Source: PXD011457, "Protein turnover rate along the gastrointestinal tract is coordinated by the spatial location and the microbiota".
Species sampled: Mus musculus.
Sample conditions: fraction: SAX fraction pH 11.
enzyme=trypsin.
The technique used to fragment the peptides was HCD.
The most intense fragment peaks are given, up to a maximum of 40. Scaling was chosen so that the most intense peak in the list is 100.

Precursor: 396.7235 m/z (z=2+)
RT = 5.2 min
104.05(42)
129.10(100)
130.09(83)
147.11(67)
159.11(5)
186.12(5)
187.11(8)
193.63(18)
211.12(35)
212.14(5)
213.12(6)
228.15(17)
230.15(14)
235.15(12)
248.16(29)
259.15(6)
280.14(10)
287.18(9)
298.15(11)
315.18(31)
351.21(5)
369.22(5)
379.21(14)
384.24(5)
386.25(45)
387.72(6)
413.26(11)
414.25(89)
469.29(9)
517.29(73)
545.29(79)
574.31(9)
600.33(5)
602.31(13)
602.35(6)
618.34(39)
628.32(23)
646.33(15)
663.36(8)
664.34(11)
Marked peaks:
  104.05 immonium M
  129.10 y1-H2O
  130.09 y1-NH3
  147.11 y1
  159.11 internal-SV-CO
  187.11 internal-SV
  211.12 b2-NH3
  228.15 b2
  230.15 y2-H2O
  248.16 y2
  287.18 a3
  298.15 b3-NH3
  315.18 b3
  386.25 a4
  387.72 precursor-H2O^2+
  414.25 b4
  517.29 a5
  545.29 b5
  618.34 a6
  628.32 b6-H2O
  646.33 b6
ID: ARSVMTK, 99%
Molecular formula: C32H61N11O10S | Theoretical neutral mass: 791.4324 Da | Intensity explained: 84% | Cleavages seen: 5 of 6 | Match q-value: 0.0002 | Neutral mass: 791.432 Da